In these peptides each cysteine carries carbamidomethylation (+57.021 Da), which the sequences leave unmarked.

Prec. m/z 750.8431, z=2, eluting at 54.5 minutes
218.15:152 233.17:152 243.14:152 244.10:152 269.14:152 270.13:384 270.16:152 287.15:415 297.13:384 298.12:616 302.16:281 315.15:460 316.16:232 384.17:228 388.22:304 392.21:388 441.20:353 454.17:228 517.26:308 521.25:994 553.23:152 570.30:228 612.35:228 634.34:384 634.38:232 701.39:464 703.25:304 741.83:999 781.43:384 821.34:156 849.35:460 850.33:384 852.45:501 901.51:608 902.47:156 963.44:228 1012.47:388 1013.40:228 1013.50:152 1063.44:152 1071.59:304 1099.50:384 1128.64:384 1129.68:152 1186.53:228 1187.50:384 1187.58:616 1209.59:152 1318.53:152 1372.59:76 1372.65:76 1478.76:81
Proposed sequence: QWSSCAFLESSAK
Estimated confidence: almost certain
Alternatives: -
Modified residues: only the fixed ones
Molecular formula: C65H97N17O22S
Precursor mass error: +0.1 ppm
Observed mass: 1499.672 Da
Order not fixed by the main ion series: Q1-W2, A6-F7, A12-K13
Annotated peaks: 218.15 is y2 | 287.15 is a2 | 297.13 is b2-18 | 298.12 is b2-17 | 315.15 is b2 | 384.17 is b3-18 | 392.21 is y4 | 521.25 is y5 | 634.34 is y6 | 703.25 is b6-17 | 741.83 is precursor-18(2+) | 849.35 is b7-18 | 850.33 is b7-17 | 852.45 is y8 | 1012.47 is y9 | 1099.50 is y10 | 1186.53 is y11

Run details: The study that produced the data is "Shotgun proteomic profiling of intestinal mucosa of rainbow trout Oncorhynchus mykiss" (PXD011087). Biological source: Oncorhynchus mykiss. Protease used: trypsin. These spectra were measured on TripleTOF 5600.